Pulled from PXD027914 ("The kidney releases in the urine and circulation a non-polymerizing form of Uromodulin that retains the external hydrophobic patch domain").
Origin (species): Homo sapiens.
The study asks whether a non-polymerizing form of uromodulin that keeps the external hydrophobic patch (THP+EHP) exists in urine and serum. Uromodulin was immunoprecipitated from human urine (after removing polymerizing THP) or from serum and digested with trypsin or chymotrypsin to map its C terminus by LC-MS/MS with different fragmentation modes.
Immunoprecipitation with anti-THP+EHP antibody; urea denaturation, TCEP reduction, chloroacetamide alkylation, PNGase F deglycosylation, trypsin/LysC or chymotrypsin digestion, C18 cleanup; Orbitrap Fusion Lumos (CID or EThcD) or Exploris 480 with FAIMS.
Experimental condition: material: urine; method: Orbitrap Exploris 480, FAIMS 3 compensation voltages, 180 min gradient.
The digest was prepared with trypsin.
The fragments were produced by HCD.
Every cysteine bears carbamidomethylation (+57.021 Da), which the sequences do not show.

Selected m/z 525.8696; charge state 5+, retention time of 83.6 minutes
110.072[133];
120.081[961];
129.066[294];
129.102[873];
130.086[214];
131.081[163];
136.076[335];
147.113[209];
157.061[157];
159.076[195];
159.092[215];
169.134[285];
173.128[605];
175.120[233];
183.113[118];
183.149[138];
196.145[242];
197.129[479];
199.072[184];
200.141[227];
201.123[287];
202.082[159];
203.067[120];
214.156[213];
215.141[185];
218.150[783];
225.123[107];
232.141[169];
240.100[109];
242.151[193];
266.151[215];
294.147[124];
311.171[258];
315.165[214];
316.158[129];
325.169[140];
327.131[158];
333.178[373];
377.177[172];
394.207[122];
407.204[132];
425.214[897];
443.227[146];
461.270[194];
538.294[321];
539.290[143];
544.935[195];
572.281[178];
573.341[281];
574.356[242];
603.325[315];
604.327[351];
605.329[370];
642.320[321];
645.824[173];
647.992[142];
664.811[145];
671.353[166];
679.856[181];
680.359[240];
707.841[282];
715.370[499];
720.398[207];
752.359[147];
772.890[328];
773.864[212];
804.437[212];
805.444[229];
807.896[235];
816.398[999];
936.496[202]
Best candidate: unassigned